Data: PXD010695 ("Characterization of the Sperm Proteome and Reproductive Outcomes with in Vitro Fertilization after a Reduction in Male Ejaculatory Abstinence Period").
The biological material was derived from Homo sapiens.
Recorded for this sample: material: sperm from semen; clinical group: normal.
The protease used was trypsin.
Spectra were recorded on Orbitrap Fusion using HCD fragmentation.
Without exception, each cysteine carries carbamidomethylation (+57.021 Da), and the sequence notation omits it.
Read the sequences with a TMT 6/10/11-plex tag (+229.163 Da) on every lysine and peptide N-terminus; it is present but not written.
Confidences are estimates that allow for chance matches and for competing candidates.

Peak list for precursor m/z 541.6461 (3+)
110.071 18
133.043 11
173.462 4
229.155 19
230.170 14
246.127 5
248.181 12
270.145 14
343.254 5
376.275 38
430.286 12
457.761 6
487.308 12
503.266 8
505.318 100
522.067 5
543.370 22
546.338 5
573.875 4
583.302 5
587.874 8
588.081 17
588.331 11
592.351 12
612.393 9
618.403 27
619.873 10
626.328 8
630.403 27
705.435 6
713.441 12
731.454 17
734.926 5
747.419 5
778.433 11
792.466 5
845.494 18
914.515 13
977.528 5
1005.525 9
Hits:
  LSLSTNCIEK [99%]
Mods: only the fixed ones
Formula: C64[13C]8H125N15[15N]2O22S
Precursor mass error: +3.1 ppm
Intensity explained: 63%
Bond coverage: 9 of 9
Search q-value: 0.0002
From protein: Dynein axonemal light chain 1 (DNAL1, Q4LDG9)
Position in protein: 53-62
Protein's organism: Homo sapiens
Identified fragments:
y1 376.275
y2 505.318
y3 618.403
y4 778.433
b1 343.254
b2 430.286
b3 543.370
b4 630.403
b5 731.454
b6 845.494
b7 1005.525
y2-H2O 487.308
b4-H2O 612.393
b5-H2O 713.441
a7 977.528
imm. C(cam) 133.043
intact tag 230.170